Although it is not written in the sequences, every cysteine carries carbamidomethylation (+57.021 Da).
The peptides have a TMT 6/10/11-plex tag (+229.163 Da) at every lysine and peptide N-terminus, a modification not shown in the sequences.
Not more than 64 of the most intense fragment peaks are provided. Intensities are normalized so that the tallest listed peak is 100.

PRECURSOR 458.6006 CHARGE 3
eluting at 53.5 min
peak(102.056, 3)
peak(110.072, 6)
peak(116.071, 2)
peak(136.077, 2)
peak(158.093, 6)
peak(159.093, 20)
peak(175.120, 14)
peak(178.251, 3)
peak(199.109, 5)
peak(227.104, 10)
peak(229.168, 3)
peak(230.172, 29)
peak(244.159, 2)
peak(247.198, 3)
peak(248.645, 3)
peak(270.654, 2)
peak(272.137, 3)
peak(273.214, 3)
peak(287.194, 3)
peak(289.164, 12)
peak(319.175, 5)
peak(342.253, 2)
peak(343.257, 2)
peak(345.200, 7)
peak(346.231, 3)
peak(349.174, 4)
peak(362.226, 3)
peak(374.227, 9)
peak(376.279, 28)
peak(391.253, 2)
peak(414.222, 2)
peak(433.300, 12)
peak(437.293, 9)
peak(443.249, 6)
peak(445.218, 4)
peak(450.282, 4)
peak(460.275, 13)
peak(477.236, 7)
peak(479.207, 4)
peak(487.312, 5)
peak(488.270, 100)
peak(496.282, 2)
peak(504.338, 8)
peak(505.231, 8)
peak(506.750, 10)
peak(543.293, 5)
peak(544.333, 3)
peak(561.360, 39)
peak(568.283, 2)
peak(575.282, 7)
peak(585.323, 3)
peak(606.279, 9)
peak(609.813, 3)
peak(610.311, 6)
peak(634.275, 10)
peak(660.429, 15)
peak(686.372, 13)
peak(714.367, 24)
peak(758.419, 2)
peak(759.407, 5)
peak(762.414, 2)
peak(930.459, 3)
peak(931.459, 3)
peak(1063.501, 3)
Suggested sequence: GSNPEVGQK
Confidence: 0.99
Calculated monoisotopic mass: 1372.7716 Da
Explained intensity: 57%
Cleavages seen: 8 of 8
From protein: Flagellar motor switch protein FliG (Dhaf_4149, B8FTR5)
Measured neutral mass: 1372.780 Da
Order not shown by the fragments: none
Matched peaks: 488.270 b3; 561.360 y3; 230.172 whole tag; 376.279 y1; 714.367 b5; 660.429 y4; 460.275 a3; 686.372 a5; 227.104 internal PE; 374.227 b2; 504.338 y2; 487.312 y2-NH3; 199.109 internal PE-CO; 287.194 b1; 544.333 y3-NH3; 585.323 b4; 102.056 immonium E; 346.231 a2; 244.159 y2-NH3++

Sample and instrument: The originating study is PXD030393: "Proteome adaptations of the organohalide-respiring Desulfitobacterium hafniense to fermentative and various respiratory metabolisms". Material from Desulfitobacterium hafniense DCB-2 was analysed. Experimental condition: strain: DCB-2; material: cells; extract: OFF-Gel peptide fraction; fraction: 07. Digested with trypsin. MS instrument: Orbitrap Fusion Lumos | fragmentation: HCD.